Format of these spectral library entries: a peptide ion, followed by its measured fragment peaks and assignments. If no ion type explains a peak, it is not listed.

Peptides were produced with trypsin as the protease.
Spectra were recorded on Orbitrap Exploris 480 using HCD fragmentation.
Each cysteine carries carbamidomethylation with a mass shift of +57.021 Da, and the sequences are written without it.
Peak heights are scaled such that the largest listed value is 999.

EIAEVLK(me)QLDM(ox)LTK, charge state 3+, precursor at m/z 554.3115
129.102 <906> (y1-H2O), 130.086 <316> (y1-NH3), 147.113 <865> (y1), 215.139 <999> (a2), 243.135 <254> (b2)
248.161 <290> (y2), 425.203 <740> (b4-H2O), 503.788 <173> (y8^2+), 560.331 <200> (y9^2+), 577.860 <227> (y10-CH4SO^2+)
609.863 <340> (y10^2+), 674.387 <242> (y11^2+), 677.898 <501> (y12-CH4SO^2+), 709.900 <480> (y12^2+), 864.445 <209> (y7)
Assignment confidence: 0.85